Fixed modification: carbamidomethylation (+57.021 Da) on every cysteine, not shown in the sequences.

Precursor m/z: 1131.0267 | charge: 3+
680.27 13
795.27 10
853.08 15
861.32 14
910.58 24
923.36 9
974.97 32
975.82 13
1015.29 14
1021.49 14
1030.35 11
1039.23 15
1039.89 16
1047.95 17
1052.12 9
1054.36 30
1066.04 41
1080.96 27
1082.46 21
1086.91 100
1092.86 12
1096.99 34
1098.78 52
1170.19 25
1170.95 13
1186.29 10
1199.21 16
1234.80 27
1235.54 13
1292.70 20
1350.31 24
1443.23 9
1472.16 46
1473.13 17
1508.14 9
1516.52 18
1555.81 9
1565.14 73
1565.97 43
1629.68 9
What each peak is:
680.27 b11^2
795.27 b13^2
853.08 b14^2
861.32 b15-H3PO4^2
910.58 b15^2
923.36 y7
974.97 b16^2
1030.35 b17-H2O^2
1039.23 b17^2
1047.95 b18-H3PO4^2
1052.12 y8
1054.36 b26-H3PO4^3
1086.91 b26^3
1096.99 b18^2
1098.78 precursor-H3PO4^3
1170.19 b19^2
1186.29 b20-H3PO4^2
1199.21 y9
1234.80 b20^2
1292.70 b21^2
1350.31 b22^2
1443.23 y11
1472.16 b24^2
1565.14 b25^2
1629.68 b26^2
Match: SKAIHS[+79.9663]S[+79.9663]DEDEDDDDEEDFEDDDEWED - 0.40 / S[+79.9663]KAIHS[+79.9663]SDEDEDDDDEEDFEDDDEWED - 0.30 / S[+79.9663]KAIHSS[+79.9663]DEDEDDDDEEDFEDDDEWED - 0.30
The site of the modification is ambiguous.
Protein: Actin nucleation-promoting factor WASL (Wasl, Q91YD9)
Location: 475-501
Protein's organism: Mus musculus
Neutral mass: 3390.058 Da

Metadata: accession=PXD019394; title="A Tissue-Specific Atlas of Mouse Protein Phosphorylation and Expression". The specimen is from Mus musculus. The sample: run type: fraction series; material: testis; extract: phosphopeptides, SCX-IMAC enrichment; fraction: 1. Protein digestion was performed with trypsin. Note that the data were acquired on LTQ Orbitrap with CID fragmentation. The fragment scans are low resolution (about ±0.5 m/z).